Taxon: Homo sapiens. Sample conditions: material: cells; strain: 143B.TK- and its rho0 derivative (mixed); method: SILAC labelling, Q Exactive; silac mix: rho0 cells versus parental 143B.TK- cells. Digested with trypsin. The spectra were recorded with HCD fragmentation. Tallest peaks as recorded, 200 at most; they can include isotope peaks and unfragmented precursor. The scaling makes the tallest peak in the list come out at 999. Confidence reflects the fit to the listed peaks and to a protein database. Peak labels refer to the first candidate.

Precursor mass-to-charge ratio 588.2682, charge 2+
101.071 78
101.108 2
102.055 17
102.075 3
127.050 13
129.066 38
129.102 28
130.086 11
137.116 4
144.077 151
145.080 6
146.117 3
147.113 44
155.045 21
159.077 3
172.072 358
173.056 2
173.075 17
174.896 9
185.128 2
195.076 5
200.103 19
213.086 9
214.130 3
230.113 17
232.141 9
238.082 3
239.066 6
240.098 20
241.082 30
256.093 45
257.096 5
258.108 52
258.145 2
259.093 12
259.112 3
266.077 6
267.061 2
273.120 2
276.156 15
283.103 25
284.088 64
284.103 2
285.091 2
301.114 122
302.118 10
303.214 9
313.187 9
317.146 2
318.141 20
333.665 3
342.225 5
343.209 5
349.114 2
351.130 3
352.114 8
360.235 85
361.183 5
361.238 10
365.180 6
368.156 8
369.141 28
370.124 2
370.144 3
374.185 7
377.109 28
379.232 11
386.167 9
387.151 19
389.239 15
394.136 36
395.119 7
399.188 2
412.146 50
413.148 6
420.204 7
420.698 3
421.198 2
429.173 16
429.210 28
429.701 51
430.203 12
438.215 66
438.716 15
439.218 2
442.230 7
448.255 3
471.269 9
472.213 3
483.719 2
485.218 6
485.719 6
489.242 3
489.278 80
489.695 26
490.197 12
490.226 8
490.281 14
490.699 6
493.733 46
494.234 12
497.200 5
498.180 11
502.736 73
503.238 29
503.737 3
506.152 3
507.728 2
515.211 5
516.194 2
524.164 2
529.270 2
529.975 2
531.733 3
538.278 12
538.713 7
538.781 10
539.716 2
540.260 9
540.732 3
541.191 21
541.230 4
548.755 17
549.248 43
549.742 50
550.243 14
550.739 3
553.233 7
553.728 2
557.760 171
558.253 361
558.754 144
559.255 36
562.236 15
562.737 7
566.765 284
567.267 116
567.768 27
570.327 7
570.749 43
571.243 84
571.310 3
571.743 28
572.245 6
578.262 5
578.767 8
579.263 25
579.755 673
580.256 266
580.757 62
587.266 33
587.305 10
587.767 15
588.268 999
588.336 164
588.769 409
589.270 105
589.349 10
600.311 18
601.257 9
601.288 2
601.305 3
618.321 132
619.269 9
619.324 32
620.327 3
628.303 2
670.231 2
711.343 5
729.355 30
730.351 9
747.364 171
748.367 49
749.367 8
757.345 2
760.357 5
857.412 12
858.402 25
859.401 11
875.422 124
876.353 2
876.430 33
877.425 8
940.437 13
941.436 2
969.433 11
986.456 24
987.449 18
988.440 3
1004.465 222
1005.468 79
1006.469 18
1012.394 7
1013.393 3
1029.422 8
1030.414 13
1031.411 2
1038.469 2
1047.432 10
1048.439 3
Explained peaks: 101.071 Q immonium, 101.108 K immonium, 102.055 E immonium, 102.075 Q immonium M+1, 129.102 y1-18, 130.086 y1-17, 144.077 a1, 145.080 a1 M+1, 147.113 y1, 172.072 b1, 173.075 b1 M+1, 214.130 int. GR, 230.113 int. EQ-28, 240.098 int. EQ-18, 241.082 int. EE-18, 258.108 int. EQ, 259.093 int. EE, 259.112 int. EQ M+1, 273.120 a2, 283.103 b2-18, 284.088 b2-17, 285.091 b2-17 M+1, 301.114 b2, 302.118 b2 M+1, 303.214 y2, 342.225 y3-18, 343.209 y3-17, 360.235 y3, 361.238 y3 M+1, 365.180 y6-18^2, 369.141 int. EQE-18, 370.144 int. EQE-18 M+1, 374.185 y6^2, 387.151 int. EQE, 412.146 b3-17, 413.148 b3-17 M+1, 429.173 b3, 429.210 y7-18^2, 429.701 y7-17^2, 430.203 y7-17^2 M+1, 438.215 y7^2, 438.716 y7^2 M+1, 439.218 y7^2 M+2, 471.269 y4-18, 472.213 int. EEGR, 489.278 y4, 493.733 y8-18^2, 494.234 y8-18^2 M+1, 502.736 y8^2, 503.238 y8^2 M+1, 503.737 y8^2 M+2, 515.211 b8^2, 516.194 int. EQEE, 541.191 b4-17, 579.263 precursor-18^2, 579.755 precursor-17^2, 580.256 precursor-17^2 M+1, 580.757 precursor-17^2 M+2, 588.268 precursor^2, 588.769 precursor^2 M+1, 589.270 precursor^2 M+2, 600.311 y5-18, 601.288 y5-17, 618.321 y5, 619.324 y5 M+1, 620.327 y5 M+2, 670.231 b5-17, 729.355 y6-18, 730.351 y6-18 M+1, 747.364 y6, 748.367 y6 M+1, 749.367 y6 M+2, 857.412 y7-18, 858.402 y7-17, 859.401 y7-17 M+1, 875.422 y7, 876.430 y7 M+1, 877.425 y7 M+2, 986.456 y8-18, 1004.465 y8, 1005.468 y8 M+1, 1006.469 y8 M+2, 1012.394 b8-17, 1013.393 b8-17 M+1, 1029.422 b8
Peptide: [+43.0058]-QEQEEEGRK - confident
Formula: C45H74N16O21
Monoisotopic mass: 1174.5214 Da
Precursor error: +0.3 ppm
Cleavages seen: 8 of 8
Protein: Cytosolic acyl coenzyme A thioester hydrolase (ACOT7, O00154)
Protein positions: 184-192
Precursor neutral mass: 1174.522 Da
Order not fixed by the main ion series: none